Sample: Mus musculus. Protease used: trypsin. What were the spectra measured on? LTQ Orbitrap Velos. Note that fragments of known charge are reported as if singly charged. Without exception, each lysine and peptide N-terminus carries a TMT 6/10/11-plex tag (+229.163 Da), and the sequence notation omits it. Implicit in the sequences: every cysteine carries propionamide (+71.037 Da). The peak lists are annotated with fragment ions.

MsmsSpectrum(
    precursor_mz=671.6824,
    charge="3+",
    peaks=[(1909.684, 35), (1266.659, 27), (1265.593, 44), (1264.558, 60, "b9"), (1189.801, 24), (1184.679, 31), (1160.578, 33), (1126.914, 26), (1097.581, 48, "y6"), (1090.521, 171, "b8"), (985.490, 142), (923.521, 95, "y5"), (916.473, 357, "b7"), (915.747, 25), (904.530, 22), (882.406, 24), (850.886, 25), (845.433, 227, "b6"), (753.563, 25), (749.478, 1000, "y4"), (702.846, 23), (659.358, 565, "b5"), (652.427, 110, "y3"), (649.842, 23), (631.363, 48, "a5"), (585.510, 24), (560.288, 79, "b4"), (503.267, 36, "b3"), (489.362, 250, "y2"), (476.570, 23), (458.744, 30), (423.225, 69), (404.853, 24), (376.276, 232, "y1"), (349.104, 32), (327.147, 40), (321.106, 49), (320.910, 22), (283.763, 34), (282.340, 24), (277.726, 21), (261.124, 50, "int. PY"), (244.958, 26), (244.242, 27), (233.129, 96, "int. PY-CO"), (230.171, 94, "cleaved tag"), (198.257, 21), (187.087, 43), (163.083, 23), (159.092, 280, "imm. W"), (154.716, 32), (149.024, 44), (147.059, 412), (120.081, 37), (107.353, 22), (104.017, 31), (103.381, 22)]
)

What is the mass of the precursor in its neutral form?
Using (m/z − 1.00728) × 3, the mass is 2012.025 Da.

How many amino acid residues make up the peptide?
13 residues.

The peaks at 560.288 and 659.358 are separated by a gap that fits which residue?
The separation is 99.070, consistent with valine (V) at residue mass 99.068.

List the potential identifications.
DSAGVWACCPYLK
Est. probability: 99%

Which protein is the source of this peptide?
Progranulin (Grn, P28798), residues 532 to 544.

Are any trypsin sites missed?
None.

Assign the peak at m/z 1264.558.
It is b9 at m/z 1264.558: the first 9 residues (DSAGVWACC), charge 1+.